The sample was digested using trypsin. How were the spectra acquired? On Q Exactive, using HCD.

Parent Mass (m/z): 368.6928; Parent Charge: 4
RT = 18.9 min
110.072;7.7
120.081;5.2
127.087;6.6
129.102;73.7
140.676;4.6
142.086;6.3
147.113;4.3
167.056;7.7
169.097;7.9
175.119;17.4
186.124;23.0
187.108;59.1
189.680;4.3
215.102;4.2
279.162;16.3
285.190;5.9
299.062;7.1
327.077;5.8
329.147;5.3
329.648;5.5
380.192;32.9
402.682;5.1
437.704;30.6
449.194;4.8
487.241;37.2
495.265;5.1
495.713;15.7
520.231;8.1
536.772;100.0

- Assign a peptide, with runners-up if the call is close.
  DVGKVVDSDRPER, 99%

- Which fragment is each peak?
  y1 = 175.119, internal GK = 186.124, a2 = 187.108, b2 = 215.102, y4 2+ = 279.162, internal VGK = 285.190, y6 2+ = 380.192, y7 2+ = 437.704, y8 2+ = 487.241, y9 2+ = 536.772

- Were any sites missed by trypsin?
  Missed cleavage count: 1; located after K4.